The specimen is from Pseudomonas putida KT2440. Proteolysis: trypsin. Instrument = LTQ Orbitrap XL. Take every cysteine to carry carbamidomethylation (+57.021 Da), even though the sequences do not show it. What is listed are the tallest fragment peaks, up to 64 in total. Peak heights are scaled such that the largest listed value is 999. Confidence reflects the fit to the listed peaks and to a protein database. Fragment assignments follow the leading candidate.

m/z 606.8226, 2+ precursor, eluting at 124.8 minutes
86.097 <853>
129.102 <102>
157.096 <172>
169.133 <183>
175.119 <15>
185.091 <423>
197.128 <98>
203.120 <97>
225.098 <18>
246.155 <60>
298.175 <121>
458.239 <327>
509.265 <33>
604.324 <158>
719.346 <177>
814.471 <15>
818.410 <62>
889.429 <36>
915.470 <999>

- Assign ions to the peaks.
  175.119 [y1 +R]; 604.324 [y5]; 719.346 [y6 +D]; 818.410 [y7 +V]; 915.470 [y8 +P]; 458.239 [y8 2+]; 185.091 [b2 +SP]; 298.175 [b3 +I]; 157.096 [a2]; 169.133 [internal-PV-CO]; 197.128 [internal-PV]; 86.097 [immonium L/I]

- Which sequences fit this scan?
  1) SPIPVDGICVR (confident, 99%)

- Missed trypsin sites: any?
  None present.